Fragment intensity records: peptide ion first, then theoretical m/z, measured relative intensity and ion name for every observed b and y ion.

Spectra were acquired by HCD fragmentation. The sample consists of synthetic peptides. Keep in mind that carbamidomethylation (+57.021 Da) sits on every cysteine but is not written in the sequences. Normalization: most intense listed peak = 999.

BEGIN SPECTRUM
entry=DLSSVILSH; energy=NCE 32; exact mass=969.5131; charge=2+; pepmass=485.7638
       m/e  INTENSITY        ion
   156.077        729         y1
   229.118        779         b2
   243.109        999         y2
   284.676         16       y5^2
   316.150        148         b3
   328.192          6       y6^2
   356.193        607         y3
   371.708          6       y7^2
   403.182         15         b4
   469.277        599         y4
   502.251         14         b5
   568.345        248         y5
   655.377        305         y6
   742.409        898         y7
END SPECTRUM

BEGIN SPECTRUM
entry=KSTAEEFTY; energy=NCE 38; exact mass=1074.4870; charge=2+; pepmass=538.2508
       m/e  INTENSITY        ion
   182.081        999         y1
   216.134         38         b2
   283.129        426         y2
   317.182         29         b3
   388.219         63         b4
   517.262        141         b5
   646.304        359         b6
   793.373        191         b7
   894.420         43         b8
END SPECTRUM

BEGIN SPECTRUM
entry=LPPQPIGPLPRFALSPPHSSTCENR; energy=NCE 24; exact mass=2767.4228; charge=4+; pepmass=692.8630
       m/e  INTENSITY        ion
   175.119         13         y1
   211.144        357         b2
   289.162         33         y2
   308.197         22         b3
   436.255        120         b4
   592.759        115      y10^2
   619.300         16      y16^3
   639.368         39      b18^3
   689.346         37      y18^3
   708.353         31      y19^3
   746.048         30      y20^3
   766.315         23         y6
   778.399        586      y21^3
   792.967         20      b15^2
   821.085         37      y22^3
   827.430         21      b23^3
   853.436        999      y23^3
   885.787         29      y24^3
  1062.026         31      y19^2
  1167.095        173      y21^2
END SPECTRUM

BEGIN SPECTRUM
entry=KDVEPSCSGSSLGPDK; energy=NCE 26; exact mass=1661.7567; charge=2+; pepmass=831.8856
       m/e  INTENSITY        ion
   147.113         30         y1
   244.129        150         b2
   343.198        131         b3
   359.193         87         y3
   416.214        149         y4
   472.240        510         b4
   529.298         22         y5
   569.293         17         b5
   596.269        108      y12^2
   616.330         58         y6
   760.384         30         y8
   816.356         25         b7
   847.416         73         y9
  1007.446         62        y10
  1094.478         54        y11
  1191.531        999        y12
  1247.557        115        b12
  1304.579         75        b13
  1320.574        140        y13
  1419.642         78        y14
  1534.669         82        y15
END SPECTRUM

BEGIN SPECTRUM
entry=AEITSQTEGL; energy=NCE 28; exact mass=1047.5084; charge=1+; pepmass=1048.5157
       m/e  INTENSITY        ion
   132.102         33         y1
   189.123         59         y2
   201.087        435         b2
   314.171        632         b3
   318.166        106         y3
   415.219        999         b4
   419.214        401         y4
   502.251        304         b5
   547.272        492         y5
   630.309        619         b6
   634.304        361         y6
   731.357        844         b7
   735.352        255         y7
   848.436        152         y8
   860.400        306         b8
   917.421        232         b9
END SPECTRUM

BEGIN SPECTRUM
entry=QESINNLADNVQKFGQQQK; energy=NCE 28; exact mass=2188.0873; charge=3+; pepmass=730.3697
       m/e  INTENSITY        ion
   147.113        152         y1
   258.108        187         b2
   275.171        127         y2
   403.230         91         y3
   432.240        107       y7^2
   458.225         69         b4
   572.267         44         b5
   588.310        367         y5
   602.825        298      y10^2
   660.339        345      y11^2
   686.310         55         b6
   695.857        999      y12^2
   735.378        417         y6
   752.399        498      y13^2
   799.394         60         b7
   801.400         54      b14^2
   809.421        553      y14^2
   863.473        237         y7
   866.442        476      y15^2
   957.969        123      b17^2
   991.532        205         y8
  1021.998         55      b18^2
  1031.022        244      y18^2
  1204.643        118        y10
  1319.670        119        y11
  1390.707        149        y12
END SPECTRUM

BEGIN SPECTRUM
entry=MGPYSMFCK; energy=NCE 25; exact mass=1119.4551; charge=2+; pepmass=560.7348
       m/e  INTENSITY        ion
   147.113         48         y1
   189.069         69         b2
   286.122         46         b3
   307.143         33         y2
   454.212         55         y3
   466.704        999       y7^2
   495.215        192       y8^2
   585.252         62         y4
   672.284        212         y5
   835.348         97         y6
   932.400        139         y7
   989.422        305         y8
END SPECTRUM

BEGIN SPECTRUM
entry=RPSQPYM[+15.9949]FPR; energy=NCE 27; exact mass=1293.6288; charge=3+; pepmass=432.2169
       m/e  INTENSITY        ion
   136.589          7       y2^2
   175.119        106         y1
   210.124         12       y3^2
   235.130         65       b4^2
   254.161        195         b2
   272.172        126         y2
   283.656         95       b5^2
   341.193         72         b3
   365.188         34       b6^2
   413.699        296       y6^2
   419.240        329         y3
   438.705         28       b7^2
   469.252        999         b4
   566.276        558         y4
   729.339        179         y5
   826.392        185         y6
   876.403         18         b7
END SPECTRUM

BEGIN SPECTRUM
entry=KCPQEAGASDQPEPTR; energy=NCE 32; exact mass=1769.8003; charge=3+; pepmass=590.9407
       m/e  INTENSITY        ion
   175.119         40         y1
   187.113         24       y3^2
   289.133         78         b2
   300.161        193       y5^2
   357.666         39       b6^2
   373.219        351         y3
   386.176         55       b7^2
   421.695         47       b8^2
   465.211         29       b9^2
   465.220         29       y8^2
   502.262         65         y4
   514.244         49         b4
   522.724         28      b10^2
   599.315        999         y5
   643.287         86         b5
   714.324         61         b6
   727.373        100         y6
   771.345        145         b7
   842.383        214         b8
   842.400        214         y7
   929.415        103         b9
   929.432        103         y8
  1044.442         90        b10
  1057.491         61        y10
  1172.500         61        b11
END SPECTRUM